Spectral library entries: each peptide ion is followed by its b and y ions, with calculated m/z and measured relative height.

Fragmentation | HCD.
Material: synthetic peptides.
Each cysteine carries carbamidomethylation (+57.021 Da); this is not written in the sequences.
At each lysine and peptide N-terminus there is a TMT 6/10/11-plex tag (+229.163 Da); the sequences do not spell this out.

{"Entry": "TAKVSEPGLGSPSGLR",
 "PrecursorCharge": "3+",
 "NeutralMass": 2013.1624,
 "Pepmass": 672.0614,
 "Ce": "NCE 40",
 "ions": [[940.521, 100, "y(10)"], [175.119, 70, "y(1)"], [537.832, 59, "b(6)++"], [671.411, 49, "b(9)++"], [614.869, 38, "b(8)++"], [473.310, 31, "b(5)++"], [673.363, 31, "y(7)"], [1156.596, 27, "y(12)"], [529.309, 25, "y(5)"], [843.468, 24, "y(9)"], [743.438, 22, "b(11)++"], [331.218, 21, "b(1)"], [699.922, 21, "b(10)++"], [380.260, 20, "b(3)++"], [429.794, 17, "b(4)++"], [920.533, 15, "b(15)++"], [1255.664, 14, "y(13)"], [402.255, 12, "b(2)"], [586.358, 12, "b(7)++"], [786.447, 12, "y(8)"], [1074.656, 12, "b(6)"], [842.483, 11, "y(15)++"], [616.341, 10, "y(6)"], [1069.564, 10, "y(11)"], [759.513, 7, "b(3)"], [835.480, 6, "b(13)++"], [858.581, 6, "b(4)"], [345.224, 5, "y(3)"], [806.965, 4, "y(14)++"], [863.991, 4, "b(14)++"], [945.613, 4, "b(5)"], [288.203, 3, "y(2)"], [432.257, 3, "y(4)"], [470.764, 3, "y(10)++"], [265.158, 1, "y(5)++"]]}

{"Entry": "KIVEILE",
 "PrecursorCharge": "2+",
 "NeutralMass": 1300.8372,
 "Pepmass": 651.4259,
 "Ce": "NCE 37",
 "ions": [[464.815, 100, "b(4)++"], [521.357, 34, "b(5)++"], [577.899, 9, "b(6)++"], [261.145, 7, "y(2)"], [928.623, 6, "b(4)"], [587.428, 4, "b(1)"], [148.060, 3, "y(1)"], [700.512, 2, "b(2)"], [1041.707, 2, "b(5)"], [799.581, 1, "b(3)"]]}

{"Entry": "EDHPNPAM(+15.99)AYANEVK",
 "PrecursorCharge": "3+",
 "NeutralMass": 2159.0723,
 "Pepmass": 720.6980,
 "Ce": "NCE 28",
 "ions": [[411.701, 100, "b(5)++"], [376.276, 81, "y(1)"], [611.299, 81, "b(3)"], [495.746, 62, "b(7)++"], [569.263, 62, "b(8)++"], [604.782, 62, "b(9)++"], [718.430, 62, "y(4)"], [789.467, 62, "y(5)"], [475.344, 50, "y(2)"], [822.394, 50, "b(5)"], [474.240, 31, "b(2)"], [460.227, 25, "b(6)++"], [604.387, 25, "y(3)"], [686.314, 25, "b(10)++"], [952.530, 25, "y(6)"], [669.850, 19, "y(10)++"], [843.375, 12, "b(13)++"], [1023.567, 12, "y(7)"], [778.854, 6, "b(12)++"], [1170.603, 6, "y(8)"]]}

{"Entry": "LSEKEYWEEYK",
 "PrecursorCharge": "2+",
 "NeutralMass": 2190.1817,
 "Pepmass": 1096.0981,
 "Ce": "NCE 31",
 "ions": [[376.276, 100, "y(1)"], [539.339, 74, "y(2)"], [668.382, 48, "y(3)"], [924.975, 48, "y(10)++"], [1045.629, 46, "b(5)"], [1146.567, 36, "y(6)"], [343.254, 34, "b(1)"], [797.424, 34, "y(4)"], [826.932, 28, "b(9)++"], [908.464, 28, "b(10)++"], [1394.772, 28, "b(7)"], [816.937, 27, "y(8)++"], [983.504, 27, "y(5)"], [1652.857, 27, "b(9)"], [916.587, 25, "b(4)"], [1523.815, 22, "b(8)"], [1208.693, 21, "b(6)"], [762.411, 17, "b(8)++"], [881.459, 17, "y(9)++"]]}

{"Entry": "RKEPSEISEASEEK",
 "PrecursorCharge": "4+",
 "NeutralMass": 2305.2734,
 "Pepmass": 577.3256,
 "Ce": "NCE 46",
 "ions": [[593.353, 100, "b(6)++"], [376.276, 91, "y(1)"], [505.318, 83, "y(2)"], [395.905, 39, "b(6)+++"], [757.933, 35, "b(9)++"], [634.361, 28, "y(3)"], [721.393, 28, "y(4)"], [693.411, 27, "b(8)++"], [436.790, 26, "b(3)++"], [649.895, 19, "b(7)++"], [528.832, 12, "b(5)++"], [462.610, 10, "b(8)+++"], [433.599, 8, "b(7)+++"], [792.430, 8, "y(5)"], [793.451, 8, "b(10)++"], [352.890, 6, "b(5)+++"], [1185.699, 5, "b(6)"], [291.529, 4, "b(3)+++"], [372.268, 4, "b(2)++"], [386.271, 4, "b(1)"], [505.624, 4, "b(9)+++"], [485.316, 3, "b(4)++"], [872.572, 3, "b(3)"], [323.880, 2, "b(4)+++"], [836.967, 1, "b(11)++"], [921.473, 1, "y(6)"]]}

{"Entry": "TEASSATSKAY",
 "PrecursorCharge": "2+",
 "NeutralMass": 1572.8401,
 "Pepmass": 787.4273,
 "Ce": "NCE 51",
 "ions": [[460.260, 100, "b(2)"], [331.218, 54, "b(1)"], [531.298, 41, "b(3)"], [618.330, 37, "b(4)"], [705.362, 32, "b(5)"], [776.399, 17, "b(6)"], [877.446, 8, "b(7)"], [697.408, 6, "y(4)"], [610.376, 5, "y(3)"], [798.456, 5, "y(5)"]]}

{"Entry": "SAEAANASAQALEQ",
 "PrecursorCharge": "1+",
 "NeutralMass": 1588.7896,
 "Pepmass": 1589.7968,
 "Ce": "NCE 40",
 "ions": [[517.282, 100, "b(3)"], [588.319, 73, "b(4)"], [773.399, 56, "b(6)"], [659.356, 44, "b(5)"], [317.202, 36, "b(1)"], [388.239, 32, "b(2)"], [844.436, 26, "b(7)"], [931.468, 17, "b(8)"], [1002.485, 7, "y(10)"], [1130.564, 6, "b(10)"], [276.119, 1, "y(2)"], [1201.601, 1, "b(11)"]]}